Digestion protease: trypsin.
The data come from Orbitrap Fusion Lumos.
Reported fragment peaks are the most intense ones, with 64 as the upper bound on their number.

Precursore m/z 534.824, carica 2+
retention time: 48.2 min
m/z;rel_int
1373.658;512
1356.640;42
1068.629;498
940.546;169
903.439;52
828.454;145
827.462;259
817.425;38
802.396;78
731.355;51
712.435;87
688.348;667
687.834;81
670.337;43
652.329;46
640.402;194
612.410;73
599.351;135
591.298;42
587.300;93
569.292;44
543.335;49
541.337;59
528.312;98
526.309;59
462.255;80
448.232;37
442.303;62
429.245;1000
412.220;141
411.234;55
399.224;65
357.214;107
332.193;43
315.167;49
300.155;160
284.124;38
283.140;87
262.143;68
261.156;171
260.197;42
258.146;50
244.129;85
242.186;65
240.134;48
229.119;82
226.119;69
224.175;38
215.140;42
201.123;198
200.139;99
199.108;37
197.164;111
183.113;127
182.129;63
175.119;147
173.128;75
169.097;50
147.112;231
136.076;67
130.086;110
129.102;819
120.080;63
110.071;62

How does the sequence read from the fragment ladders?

In neutral form, the 2+ precursor at m/z 534.824 has a mass of 1067.633 Da.

With water plus a proton (19.018) as the starting point, the y ladder from the C-terminus reads:
y1 147.112: +128.094 = K
y2 261.156: +114.044 = N
y3 332.193: +71.037 = A
y4 429.245: +97.052 = P
y5 528.312: +99.067 = V
y6 599.351: +71.039 = A
y7 712.435: +113.084 = L/I
y8 827.462: +115.027 = D
y9 940.546: +113.084 = L/I
MH+ - last y ion: 128.09 = K

Start at 1.007 (a proton) and follow the b series from the N-terminus:
b2 242.186: +241.179 = a mass that would fit K + L/I
b3 357.214: +115.028 = D
b5 541.337: +184.123 = a mass that would fit A + L/I
b6 640.402: +99.065 = V

So the match is KIDIAVPANK, and its mass works out to 1067.634 Da. Caveat: nothing in these steps tells L from I.

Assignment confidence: 99%
Assigned peaks: 429.245 (y4); 129.102 (y1-18); 827.462 (y8); 147.112 (y1); 640.402 (b6); 261.156 (y2); 940.546 (y9); 300.155 (DIA internal); 412.220 (y4-17); 599.351 (y6); 130.086 (y1-17); 357.214 (b3); 528.312 (y5); 283.140 (PAN internal); 712.435 (y7); 244.129 (y2-17); 612.410 (a6); 242.186 (b2); 399.224 (DIAV internal); 541.337 (b5); 526.309 (parent-17^2); 411.234 (y4-18); 315.167 (y3-17); 332.193 (y3); 224.175 (b2-18)